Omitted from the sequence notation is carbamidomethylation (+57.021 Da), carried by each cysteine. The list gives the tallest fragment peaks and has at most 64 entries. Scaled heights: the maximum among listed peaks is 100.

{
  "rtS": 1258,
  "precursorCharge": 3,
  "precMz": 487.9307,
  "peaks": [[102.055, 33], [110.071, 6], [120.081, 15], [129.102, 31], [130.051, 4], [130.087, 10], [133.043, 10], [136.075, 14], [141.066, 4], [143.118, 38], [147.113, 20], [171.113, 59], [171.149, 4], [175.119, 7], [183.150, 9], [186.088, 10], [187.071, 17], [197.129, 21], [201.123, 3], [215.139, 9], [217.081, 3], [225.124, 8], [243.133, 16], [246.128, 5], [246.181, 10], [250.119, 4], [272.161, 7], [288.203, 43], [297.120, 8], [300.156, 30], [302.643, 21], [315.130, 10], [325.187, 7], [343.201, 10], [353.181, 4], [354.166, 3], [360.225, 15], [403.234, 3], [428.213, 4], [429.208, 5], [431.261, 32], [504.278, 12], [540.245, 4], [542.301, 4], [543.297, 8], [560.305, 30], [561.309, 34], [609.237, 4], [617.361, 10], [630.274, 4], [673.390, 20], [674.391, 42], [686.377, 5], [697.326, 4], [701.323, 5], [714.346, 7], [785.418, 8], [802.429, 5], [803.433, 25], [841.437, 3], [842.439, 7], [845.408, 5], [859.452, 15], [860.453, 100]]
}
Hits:
1. KKIDEACITDIR [0.90]
PTMs: only the fixed ones; Calculated monoisotopic mass: 1460.7657 Da; Precursor mass error: +3.1 ppm; Share of listed intensity explained: 17%; Backbone bonds with an ion: 7 of 11; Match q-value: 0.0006; From protein: Cytochrome c oxidase subunit Vb:COX4 (A0A068Y3C5); Protein positions: 232-243
Ions assigned: imm E 102.055; b(2) 2+ 129.102; imm C(cam) 133.043; y(1) 175.119; y(2) 288.203; b(6) 2+ 343.201; y(3) 403.234; y(4) 504.278; y(5) 617.361

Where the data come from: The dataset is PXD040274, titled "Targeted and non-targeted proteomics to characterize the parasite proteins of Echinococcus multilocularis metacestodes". Source organism: Echinococcus multilocularis. The protease used was trypsin. The fragments were produced by HCD.